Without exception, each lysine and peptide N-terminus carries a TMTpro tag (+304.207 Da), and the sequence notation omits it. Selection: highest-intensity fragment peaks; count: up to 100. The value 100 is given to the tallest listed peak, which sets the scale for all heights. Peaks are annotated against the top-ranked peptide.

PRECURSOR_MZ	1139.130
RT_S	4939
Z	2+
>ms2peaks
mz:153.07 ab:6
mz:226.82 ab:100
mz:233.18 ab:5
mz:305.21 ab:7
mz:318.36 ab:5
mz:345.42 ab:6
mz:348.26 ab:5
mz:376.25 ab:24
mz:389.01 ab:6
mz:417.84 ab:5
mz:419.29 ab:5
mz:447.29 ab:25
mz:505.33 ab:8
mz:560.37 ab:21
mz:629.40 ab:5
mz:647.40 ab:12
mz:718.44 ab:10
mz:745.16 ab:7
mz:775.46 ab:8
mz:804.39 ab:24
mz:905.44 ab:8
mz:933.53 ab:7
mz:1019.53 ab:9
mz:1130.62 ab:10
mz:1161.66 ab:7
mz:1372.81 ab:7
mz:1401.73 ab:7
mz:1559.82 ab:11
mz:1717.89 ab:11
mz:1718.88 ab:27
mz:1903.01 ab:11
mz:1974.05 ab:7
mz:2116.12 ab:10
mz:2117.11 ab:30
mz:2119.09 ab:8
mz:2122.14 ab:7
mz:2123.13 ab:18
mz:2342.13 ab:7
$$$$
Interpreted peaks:
- tag ion, 305.21
- a1, 348.26
- b1, 376.25
- a2, 419.29
- b2, 447.29
- b3, 560.37
- b4-18, 629.40
- b4, 647.40
- b5, 718.44
- b6, 775.46
- y7, 804.39
- y8, 905.44
- b8, 933.53
- precursor-17(2+), 1130.62
- b12, 1372.81
- y13, 1401.73
- y15, 1559.82
- y17, 1717.89
Rank 1: AAISAGTGINVLTPFQGAER
Estimated confidence: firm
Modifications: only the fixed ones; Cleavages seen: 10 of 19; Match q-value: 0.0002; Source protein: DUF3570 domain-containing protein (Bd0652, Q6MQ34); Position in protein: 140-159; Protein's organism: Bdellovibrio bacteriovorus

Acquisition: Organism: Bdellovibrio bacteriovorus HD100. Protease for the digest: trypsin. The instrument was Orbitrap Fusion Lumos.